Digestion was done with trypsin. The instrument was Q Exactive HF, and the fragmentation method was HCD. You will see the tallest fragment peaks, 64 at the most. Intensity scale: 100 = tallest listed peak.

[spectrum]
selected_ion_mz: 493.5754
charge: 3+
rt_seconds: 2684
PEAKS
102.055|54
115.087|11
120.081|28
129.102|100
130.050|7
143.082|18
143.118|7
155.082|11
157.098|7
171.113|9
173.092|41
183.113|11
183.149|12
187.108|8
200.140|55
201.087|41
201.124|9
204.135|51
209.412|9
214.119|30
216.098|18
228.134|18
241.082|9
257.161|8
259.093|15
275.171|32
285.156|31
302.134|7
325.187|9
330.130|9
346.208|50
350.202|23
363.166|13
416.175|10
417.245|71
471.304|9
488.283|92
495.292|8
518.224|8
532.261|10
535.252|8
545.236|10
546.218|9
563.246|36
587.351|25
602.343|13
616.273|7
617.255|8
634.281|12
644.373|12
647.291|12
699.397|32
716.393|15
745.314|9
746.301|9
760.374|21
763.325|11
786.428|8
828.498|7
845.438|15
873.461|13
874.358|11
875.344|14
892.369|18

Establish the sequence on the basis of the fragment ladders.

For the precursor at m/z 493.5754 in charge state 3+, the neutral mass is 1477.704 Da.

Take water plus a proton (19.018) as the start and read the y series from the C-terminus:
y2 204.135: +185.117 = perhaps G + K (order unknown)
y3 275.171: +71.036 = A
y4 346.208: +71.037 = A
y5 417.245: +71.037 = A
y6 488.283: +71.038 = A
y7 587.351: +99.068 = V
y8 716.393: +129.042 = E
y9 845.438: +129.045 = E
Subtract the last y ion from the whole peptide (MH+): 633.27 = a gap, not read here

b ions read from the N-terminal end; the starting point is a proton (1.007):
b2 201.087: +200.080 = perhaps A + E (order unknown)
b3 302.134: +101.047 = T
b4 416.175: +114.041 = N
b5 563.246: +147.071 = F
b6 634.281: +71.035 = A
b7 763.325: +129.044 = E
b8 892.369: +129.044 = E

Partial sequence: <200.080>TNFAEEVAAAA<185.117>.

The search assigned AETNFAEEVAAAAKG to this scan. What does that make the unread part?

The gap of 200.080 is AE, calculated 200.080.
The gap of 185.117 is KG, calculated 185.116.
Whole peptide: calculated 1477.705 Da, measured 1477.704.

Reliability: 0.99
Labelled peaks: 102.06 [immonium E] | 115.09 [internal-AA-CO] | 120.08 [immonium F] | 143.08 [internal-AA] | 143.12 [internal-VA-CO] | 171.11 [internal-VA] | 173.09 [a2] | 187.11 [y2-NH3] | 200.14 [internal-AK] | 201.09 [b2] | 204.14 [y2] | 214.12 [internal-AAA] | 216.10 [internal-TN] | 241.08 [internal-EE-H2O] | 257.16 [y3-H2O] | 259.09 [internal-EE] | 275.17 [y3] | 285.16 [internal-AAAA] | 302.13 [b3] | 330.13 [internal-AEE] | 346.21 [y4] | 363.17 [internal-TNF] | 416.18 [b4] | 417.25 [y5] | 488.28 [y6] | 535.25 [a5] | 545.24 [b5-H2O] | 546.22 [b5-NH3] | 563.25 [b5] | 587.35 [y7] | 616.27 [b6-H2O] | 617.26 [b6-NH3] | 634.28 [b6] | 716.39 [y8] | 745.31 [b7-H2O] | 746.30 [b7-NH3] | 763.33 [b7] | 845.44 [y9] | 874.36 [b8-H2O] | 875.34 [b8-NH3] | 892.37 [b8]